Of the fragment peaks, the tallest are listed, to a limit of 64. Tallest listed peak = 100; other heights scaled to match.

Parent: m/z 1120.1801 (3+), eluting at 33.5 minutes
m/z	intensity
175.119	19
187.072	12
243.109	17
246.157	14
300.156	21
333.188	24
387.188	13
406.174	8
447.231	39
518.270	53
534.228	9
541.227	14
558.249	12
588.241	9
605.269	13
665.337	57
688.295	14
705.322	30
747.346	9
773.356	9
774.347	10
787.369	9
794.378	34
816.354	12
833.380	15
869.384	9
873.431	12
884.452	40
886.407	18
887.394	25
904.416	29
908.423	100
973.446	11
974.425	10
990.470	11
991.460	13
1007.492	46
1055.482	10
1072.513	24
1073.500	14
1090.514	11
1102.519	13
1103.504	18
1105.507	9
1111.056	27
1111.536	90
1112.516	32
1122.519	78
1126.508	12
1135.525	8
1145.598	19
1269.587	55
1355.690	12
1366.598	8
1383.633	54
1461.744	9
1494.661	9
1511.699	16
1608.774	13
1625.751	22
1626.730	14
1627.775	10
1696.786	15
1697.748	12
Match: DAISGNFQASVGTNQTAANQNFDVNEFANSAR (99%)
Monoisotopic mass: 3357.5246 Da; Intensity explained: 68%; Backbone bonds with an ion: 22 of 31; Protein: TonB-dependent receptor plug (Celly_0153, F0RGG3); Organism: Cellulophaga lytica; Measured neutral mass: 3357.518 Da
Assigned peaks:
mz,ion
175.119,y1
187.072,b2
243.109,NQ internal
246.157,y2
300.156,b3
333.188,y3
387.188,b4
406.174,SGNF internal
447.231,y4
518.270,y5
541.227,b6-NH3
558.249,b6
665.337,y6
688.295,b7-NH3
705.322,b7
747.346,y13-H2O 2+
794.378,y7
816.354,b8-NH3
833.380,b8
886.407,b9-H2O
887.394,b9-NH3
904.416,b9
908.423,y8
973.446,b10-H2O
974.425,b10-NH3
990.470,y9-NH3
1007.492,y9
1072.513,b11-H2O
1073.500,b11-NH3
1090.514,b11
1122.519,y10
1126.508,y21-NH3 2+
1269.587,y11
1366.598,y12-NH3
1383.633,y12
1494.661,y13-NH3
1511.699,y13
1696.786,y15

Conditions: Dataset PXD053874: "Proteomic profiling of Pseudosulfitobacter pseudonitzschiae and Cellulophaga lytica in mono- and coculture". The study's record names Cellulophaga lytica and Pseudosulfitobacter pseudonitzschiae. The study examines how coculture on agar affects the proteomes of the marine bacteria Pseudosulfitobacter pseudonitzschiae SW and Cellulophaga lytica PlyA2, which interact through microbial hitchhiking. Monocultures of each strain and cocultures were grown on rich marine agar, with four biological replicate plates per condition, and analysed by label-free shotgun proteomics. Sample conditions: material: cells from agar colonies; medium: RMAR agar (1.2% agar). Cleaved with trypsin. Measured on Orbitrap Exploris 480 (HCD).